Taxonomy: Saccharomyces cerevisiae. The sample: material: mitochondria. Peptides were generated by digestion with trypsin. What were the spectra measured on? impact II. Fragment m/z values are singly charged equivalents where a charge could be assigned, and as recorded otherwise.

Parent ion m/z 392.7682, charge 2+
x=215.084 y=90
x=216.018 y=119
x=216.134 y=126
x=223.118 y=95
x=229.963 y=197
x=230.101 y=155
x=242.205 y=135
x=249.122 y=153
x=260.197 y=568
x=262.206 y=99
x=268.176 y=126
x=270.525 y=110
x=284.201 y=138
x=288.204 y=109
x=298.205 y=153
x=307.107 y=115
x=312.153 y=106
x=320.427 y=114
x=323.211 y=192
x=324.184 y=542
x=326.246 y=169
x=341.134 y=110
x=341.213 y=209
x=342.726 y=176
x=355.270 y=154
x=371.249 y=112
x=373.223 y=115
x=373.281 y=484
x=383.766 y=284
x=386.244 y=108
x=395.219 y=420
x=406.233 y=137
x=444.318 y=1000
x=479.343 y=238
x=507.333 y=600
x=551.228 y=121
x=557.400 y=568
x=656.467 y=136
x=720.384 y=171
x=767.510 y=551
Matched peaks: y2+ 260.197 | b3-H2O+ 323.211 | b3+ 341.213 | y3-H2O+ 355.270 | y3+ 373.281 | p-H2O++ 383.766 | y4+ 444.318 | b5-H2O+ 507.333 | y5+ 557.400 | y6+ 656.467
Possible identities:
1) QVLALIK, probability 95%
Modified residues: none
Monoisotopic mass: 783.5218 Da
Bond coverage: 5 of 6
Protein match: Cytochrome B pre-mRNA-processing protein 1 (CBP1, P07252)
Protein positions: 37-43
Organism: Saccharomyces cerevisiae
Measured neutral mass: 783.522 Da